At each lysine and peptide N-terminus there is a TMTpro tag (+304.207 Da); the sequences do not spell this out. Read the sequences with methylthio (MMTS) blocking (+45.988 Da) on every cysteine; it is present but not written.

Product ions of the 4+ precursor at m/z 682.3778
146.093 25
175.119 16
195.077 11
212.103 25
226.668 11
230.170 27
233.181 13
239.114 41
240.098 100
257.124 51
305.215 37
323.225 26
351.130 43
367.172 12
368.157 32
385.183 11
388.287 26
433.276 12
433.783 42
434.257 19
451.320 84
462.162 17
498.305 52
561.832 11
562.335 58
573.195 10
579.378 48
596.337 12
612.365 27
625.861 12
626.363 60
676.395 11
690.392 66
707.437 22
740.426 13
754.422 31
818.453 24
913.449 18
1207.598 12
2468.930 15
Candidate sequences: {"EKEQQQQQQQQQQK": "very high, 99%"}
Calculated monoisotopic mass: 2725.4929 Da
Mass error: -4.0 ppm
Share of listed intensity explained: 51%
Cleavages seen: 11 of 13
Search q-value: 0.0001
Protein: ATP-binding cassette sub-family F member 1 (ABCF1, Q8NE71)
Residues the ladder does not order: none
Fragment ions:
m/z 257.124: int. QQ
m/z 305.215: intact tag
m/z 385.183: int. QQQ
m/z 433.783: b2^2
m/z 434.257: b1
m/z 451.320: y1
m/z 498.305: b3^2
m/z 562.335: b4^2
m/z 579.378: y2
m/z 626.363: b5^2
m/z 690.392: b6^2
m/z 707.437: y3
m/z 754.422: b7^2
m/z 818.453: b8^2

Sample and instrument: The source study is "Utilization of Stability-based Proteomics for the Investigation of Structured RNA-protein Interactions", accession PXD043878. Sample species: Homo sapiens. Recorded for this sample: strain: LNCaP; material: nuclear lysate. Proteins were subjected to digestion with trypsin. Spectra from Orbitrap Exploris 480, fragmentation method HCD.